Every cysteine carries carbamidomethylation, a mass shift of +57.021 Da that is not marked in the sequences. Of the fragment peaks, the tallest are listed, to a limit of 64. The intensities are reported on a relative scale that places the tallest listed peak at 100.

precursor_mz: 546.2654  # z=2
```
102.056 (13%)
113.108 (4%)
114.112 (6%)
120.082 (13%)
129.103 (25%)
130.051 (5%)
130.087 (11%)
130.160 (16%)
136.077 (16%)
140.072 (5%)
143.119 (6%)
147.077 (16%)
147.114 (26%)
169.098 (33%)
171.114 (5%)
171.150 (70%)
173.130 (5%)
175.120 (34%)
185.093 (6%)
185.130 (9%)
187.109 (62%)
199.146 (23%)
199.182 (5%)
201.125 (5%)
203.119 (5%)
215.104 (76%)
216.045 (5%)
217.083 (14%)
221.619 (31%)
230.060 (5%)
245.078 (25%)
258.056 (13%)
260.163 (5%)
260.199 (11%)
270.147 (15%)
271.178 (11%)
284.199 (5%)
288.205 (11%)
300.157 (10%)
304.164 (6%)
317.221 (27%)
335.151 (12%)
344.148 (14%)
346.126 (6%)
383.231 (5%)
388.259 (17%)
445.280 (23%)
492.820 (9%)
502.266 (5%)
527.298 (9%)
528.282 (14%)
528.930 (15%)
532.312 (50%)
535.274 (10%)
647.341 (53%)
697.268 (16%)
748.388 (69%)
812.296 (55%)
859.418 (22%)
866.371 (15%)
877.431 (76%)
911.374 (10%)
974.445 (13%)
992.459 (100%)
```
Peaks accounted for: y1 +K at 147.114, y2 +L at 260.199, y3 +G at 317.221, y4 +A at 388.259, y5 +G at 445.280, y6 +S at 532.312, y7 +D at 647.341, y8 +T at 748.388, y9 +E at 877.431, y10 +D at 992.459, b2 +VD at 215.104, b3 +E at 344.148, y1-H2O at 129.103, y1-NH3 at 130.087, y9-H2O at 859.418, y10-H2O at 974.445, a2 at 187.109, internal-GL-CO at 143.119, internal-GL at 171.114, internal-TD at 217.083, internal-DE at 245.078, internal-DET at 346.126, imm. E at 102.056
What it could be: {"VDETDSGAGLK": "99%"}
Elemental formula: C44H74N12O20 | Share of listed intensity explained: 57% | Protein's organism: Homo sapiens | Measured neutral mass: 1090.516 Da | Residues whose order the peaks leave open: none

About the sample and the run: The sample derives from Homo sapiens. The study tests whether extracting human tissue proteins with Triton X-100/TBS buffer, enriching low-abundance proteins with ProteoMiner and fractionating peptides helps find 'missing proteins' not yet confirmed by mass spectrometry. Bladder, colon, kidney and liver tissues were each analysed as many peptide fractions. Candidates were then checked by PRM. Conditions of this sample: material: kidney tissue; method: LC-MS/MS, Q Exactive HF. Fragmentation method: HCD.